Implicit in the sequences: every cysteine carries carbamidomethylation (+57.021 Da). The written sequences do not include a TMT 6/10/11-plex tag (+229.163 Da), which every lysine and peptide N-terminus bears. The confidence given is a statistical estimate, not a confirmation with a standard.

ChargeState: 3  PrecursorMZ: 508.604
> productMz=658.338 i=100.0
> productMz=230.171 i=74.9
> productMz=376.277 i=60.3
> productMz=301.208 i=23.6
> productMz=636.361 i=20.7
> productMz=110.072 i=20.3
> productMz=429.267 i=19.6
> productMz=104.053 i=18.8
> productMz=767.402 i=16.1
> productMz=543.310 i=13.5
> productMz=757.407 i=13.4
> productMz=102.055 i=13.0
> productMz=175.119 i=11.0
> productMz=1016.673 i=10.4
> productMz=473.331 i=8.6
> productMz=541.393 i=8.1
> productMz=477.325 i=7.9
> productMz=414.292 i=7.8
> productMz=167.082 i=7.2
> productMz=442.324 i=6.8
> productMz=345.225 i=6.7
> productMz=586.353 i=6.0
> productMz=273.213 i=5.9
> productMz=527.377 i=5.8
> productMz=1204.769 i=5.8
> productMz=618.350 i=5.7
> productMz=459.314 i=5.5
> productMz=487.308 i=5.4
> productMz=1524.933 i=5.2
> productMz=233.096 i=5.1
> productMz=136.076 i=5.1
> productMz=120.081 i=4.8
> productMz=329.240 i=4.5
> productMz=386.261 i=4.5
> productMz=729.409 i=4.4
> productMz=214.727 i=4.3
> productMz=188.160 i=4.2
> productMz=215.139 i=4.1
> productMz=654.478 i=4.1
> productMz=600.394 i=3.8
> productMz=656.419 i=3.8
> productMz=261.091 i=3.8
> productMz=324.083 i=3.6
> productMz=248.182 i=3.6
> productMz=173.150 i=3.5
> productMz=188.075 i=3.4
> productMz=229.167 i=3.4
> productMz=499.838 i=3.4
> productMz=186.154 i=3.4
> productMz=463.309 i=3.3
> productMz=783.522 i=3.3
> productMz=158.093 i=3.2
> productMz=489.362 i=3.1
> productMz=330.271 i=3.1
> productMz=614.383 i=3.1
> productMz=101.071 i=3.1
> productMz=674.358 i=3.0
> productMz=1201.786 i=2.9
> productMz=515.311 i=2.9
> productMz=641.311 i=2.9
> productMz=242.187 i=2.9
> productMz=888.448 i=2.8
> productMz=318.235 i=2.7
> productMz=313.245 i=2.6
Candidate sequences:
#1 AQNDVMEMK: 0.99
Molecular formula: C58[13C]8H112N14[15N]2O20S2
Calculated mass: 1522.7889 Da
Explained intensity: 64%
Bonds covered: 7 of 8
Fragment assignments: 376.28 (y1) | 636.36 (y3) | 767.40 (y4) | 301.21 (b1) | 429.27 (b2) | 543.31 (b3) | 658.34 (b4) | 757.41 (b5) | 888.45 (b6) | 618.35 (y3-H2O) | 641.31 (b4-NH3) | 273.21 (a1) | 515.31 (a3) | 729.41 (a5) | 233.10 (int(ME-CO)) | 261.09 (int(ME)) | 101.07 (imm Q) | 102.06 (imm E) | 104.05 (imm M) | 230.17 (intact tag)

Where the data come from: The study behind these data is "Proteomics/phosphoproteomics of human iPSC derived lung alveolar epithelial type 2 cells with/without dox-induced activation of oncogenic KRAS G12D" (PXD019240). The biological material was derived from Homo sapiens. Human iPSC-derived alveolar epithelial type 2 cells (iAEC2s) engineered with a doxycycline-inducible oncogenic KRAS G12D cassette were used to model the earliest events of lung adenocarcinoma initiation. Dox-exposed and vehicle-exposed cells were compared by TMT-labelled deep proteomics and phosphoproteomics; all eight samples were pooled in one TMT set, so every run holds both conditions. Experimental condition: strain: iPSC line with NKX2-1 GFP and SFTPC tdTomato reporters; material: iPSC-derived alveolar epithelial type 2 cells; genotype: doxycycline-inducible KRAS G12D in AAVS1; extract: whole proteome; tmt mix: doxycycline vs vehicle. The peptides result from digestion with trypsin. Acquisition was done on Q Exactive HF-X. The software merged each recognised isotope cluster into one peak at charge 1.